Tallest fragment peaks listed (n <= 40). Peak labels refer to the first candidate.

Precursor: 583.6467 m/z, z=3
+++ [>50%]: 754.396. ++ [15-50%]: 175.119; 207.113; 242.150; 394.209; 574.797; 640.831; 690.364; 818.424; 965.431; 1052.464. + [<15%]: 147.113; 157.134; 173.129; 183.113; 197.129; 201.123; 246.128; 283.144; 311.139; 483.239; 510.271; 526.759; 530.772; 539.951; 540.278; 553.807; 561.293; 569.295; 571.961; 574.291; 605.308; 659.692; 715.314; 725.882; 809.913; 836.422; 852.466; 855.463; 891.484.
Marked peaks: 175.119 is y1 +R; 553.807 is y11++; 640.831 is y12++ +C(+71.04); 690.364 is y13++ +V; 725.882 is y14++ +A; 754.396 is y15++ +G; 818.424 is y16++ +Q; 242.150 is b2 +LQ; 809.913 is y16-NH3++
Call: LQGAVC(+71.04)GVSSGPPPPRR (prob. 40%)
Precursor neutral mass: 1747.918 Da

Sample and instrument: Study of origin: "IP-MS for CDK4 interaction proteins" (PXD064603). The sample was sourced from Homo sapiens. The sample: strain: HEK-293T; material: cells; genotype: Flag empty vector; treatment: anti-Flag immunoprecipitation; time: 48 h after transfection; extract: Flag M2-agarose pull-down, SDS-PAGE. For digestion, trypsin was used. Instrument and fragmentation method: Orbitrap Fusion Lumos, HCD.